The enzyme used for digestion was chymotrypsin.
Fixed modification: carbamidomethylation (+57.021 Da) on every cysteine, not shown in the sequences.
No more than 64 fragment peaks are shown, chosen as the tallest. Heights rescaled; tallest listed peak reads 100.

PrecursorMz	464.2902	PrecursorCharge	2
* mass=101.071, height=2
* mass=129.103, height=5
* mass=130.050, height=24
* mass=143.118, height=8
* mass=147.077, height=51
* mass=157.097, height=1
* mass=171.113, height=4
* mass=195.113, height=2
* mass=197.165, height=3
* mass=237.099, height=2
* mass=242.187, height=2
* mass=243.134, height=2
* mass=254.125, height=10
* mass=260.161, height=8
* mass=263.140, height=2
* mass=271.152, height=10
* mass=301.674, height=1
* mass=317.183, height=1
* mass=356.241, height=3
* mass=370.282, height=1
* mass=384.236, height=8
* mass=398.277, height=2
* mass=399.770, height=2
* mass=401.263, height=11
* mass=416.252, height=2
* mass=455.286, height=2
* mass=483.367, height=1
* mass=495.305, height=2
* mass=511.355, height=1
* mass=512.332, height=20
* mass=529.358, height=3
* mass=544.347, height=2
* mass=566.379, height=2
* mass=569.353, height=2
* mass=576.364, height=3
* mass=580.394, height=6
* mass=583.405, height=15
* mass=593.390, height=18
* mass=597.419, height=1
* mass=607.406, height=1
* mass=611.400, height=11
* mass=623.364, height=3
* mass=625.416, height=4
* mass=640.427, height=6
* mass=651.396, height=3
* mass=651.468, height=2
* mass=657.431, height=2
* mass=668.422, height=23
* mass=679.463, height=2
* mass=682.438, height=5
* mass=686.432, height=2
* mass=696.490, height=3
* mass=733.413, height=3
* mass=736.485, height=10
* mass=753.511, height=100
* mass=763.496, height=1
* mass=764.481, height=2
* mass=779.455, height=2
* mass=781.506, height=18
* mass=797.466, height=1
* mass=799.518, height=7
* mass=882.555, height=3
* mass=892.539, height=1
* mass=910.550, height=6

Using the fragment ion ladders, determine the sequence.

The precursor is at m/z 464.2902, its charge is 2+, and its neutral mass is 926.566 Da.

y series from the C-terminal end, starting value H2O + H+ (19.018):
y1 147.077: +128.059 = Q
y2 260.161: +113.084 = L/I
y3 317.183: +57.022 = G
y4 416.252: +99.069 = V
y5 544.347: +128.095 = K
y6 657.431: +113.084 = L/I
Whole peptide (MH+) minus the last y ion: 270.14 = possibly N + R (order not shown)

b series from the N-terminal end, starting value H+ (1.007):
b2 271.152: +270.145 = possibly N + R (order not shown)
b3 384.236: +113.084 = L/I
b4 512.332: +128.096 = K
b5 611.400: +99.068 = V
b6 668.422: +57.022 = G
b7 781.506: +113.084 = L/I
Last b -> MH+ - H2O (whole peptide): 128.06 = Q

Reading, N- to C-terminus: {270.145}LKVGLQ (unresolved stretches are given as masses). L is written for L/I.

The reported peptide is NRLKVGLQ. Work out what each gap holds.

The gap of 270.145 is NR, calculated 270.144.
The peptide's calculated mass is 926.566 Da.

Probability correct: 99%
Peak labels: y1 147.077 | y2 260.161 | y3 317.183 | y4 416.252 | y5 544.347 | y6 657.431 | b2 271.152 | b3 384.236 | b4 512.332 | b5 611.400 | b6 668.422 | b7 781.506 | y1-NH3 130.050 | y2-NH3 243.134 | b2-NH3 254.125 | b4-NH3 495.305 | b5-H2O 593.390 | b6-NH3 651.396 | b7-H2O 763.496 | b7-NH3 764.481 | a3 356.241 | a5 583.405 | a6 640.427 | a7 753.511 | prec-H2O++ 455.286 | internal VG-CO 129.103 | internal GL-CO 143.118 | internal VG 157.097 | internal GL 171.113 | internal LK 242.187 | internal LKVG 398.277 | immonium Q 101.071